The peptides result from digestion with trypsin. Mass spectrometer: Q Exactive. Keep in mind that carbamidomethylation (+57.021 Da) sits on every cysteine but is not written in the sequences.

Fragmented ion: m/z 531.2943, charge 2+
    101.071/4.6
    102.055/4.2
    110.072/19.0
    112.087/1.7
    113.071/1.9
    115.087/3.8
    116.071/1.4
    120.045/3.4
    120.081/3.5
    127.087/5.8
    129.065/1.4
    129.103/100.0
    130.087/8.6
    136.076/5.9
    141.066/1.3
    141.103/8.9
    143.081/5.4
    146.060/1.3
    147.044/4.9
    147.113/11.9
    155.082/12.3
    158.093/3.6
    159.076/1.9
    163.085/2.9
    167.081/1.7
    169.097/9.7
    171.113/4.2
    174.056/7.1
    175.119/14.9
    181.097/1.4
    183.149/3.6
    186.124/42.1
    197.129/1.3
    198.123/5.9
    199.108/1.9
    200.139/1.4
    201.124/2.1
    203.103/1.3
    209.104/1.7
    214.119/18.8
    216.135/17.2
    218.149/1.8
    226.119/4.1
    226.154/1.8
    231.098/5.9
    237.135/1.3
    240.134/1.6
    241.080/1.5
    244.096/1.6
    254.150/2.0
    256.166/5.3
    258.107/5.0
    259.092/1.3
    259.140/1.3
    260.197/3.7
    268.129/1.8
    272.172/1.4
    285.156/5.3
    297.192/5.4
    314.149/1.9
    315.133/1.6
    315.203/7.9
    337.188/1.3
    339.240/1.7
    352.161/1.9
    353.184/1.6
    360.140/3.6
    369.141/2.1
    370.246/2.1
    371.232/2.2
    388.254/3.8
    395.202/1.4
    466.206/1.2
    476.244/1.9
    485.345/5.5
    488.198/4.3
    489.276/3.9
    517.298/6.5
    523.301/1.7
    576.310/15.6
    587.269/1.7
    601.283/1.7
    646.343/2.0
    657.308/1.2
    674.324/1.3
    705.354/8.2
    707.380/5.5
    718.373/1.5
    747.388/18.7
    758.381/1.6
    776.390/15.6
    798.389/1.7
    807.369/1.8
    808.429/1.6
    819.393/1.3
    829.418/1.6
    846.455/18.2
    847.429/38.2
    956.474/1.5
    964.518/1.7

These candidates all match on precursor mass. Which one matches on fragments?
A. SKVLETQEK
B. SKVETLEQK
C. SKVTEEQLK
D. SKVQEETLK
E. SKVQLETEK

Answer: C (SKVTEEQLK).

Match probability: 0.99
Fragment assignments:
m/z 147.113: y1
m/z 260.197: y2
m/z 388.254: y3
m/z 517.298: y4
m/z 646.343: y5
m/z 747.388: y6
m/z 846.455: y7
m/z 216.135: b2
m/z 315.203: b3
m/z 129.103: y1-H2O
m/z 130.087: y1-NH3
m/z 370.246: y3-H2O
m/z 371.232: y3-NH3
m/z 198.123: b2-H2O
m/z 199.108: b2-NH3
m/z 297.192: b3-H2O
m/z 657.308: b6-NH3
m/z 101.071: imm(Q)
m/z 102.055: imm(E)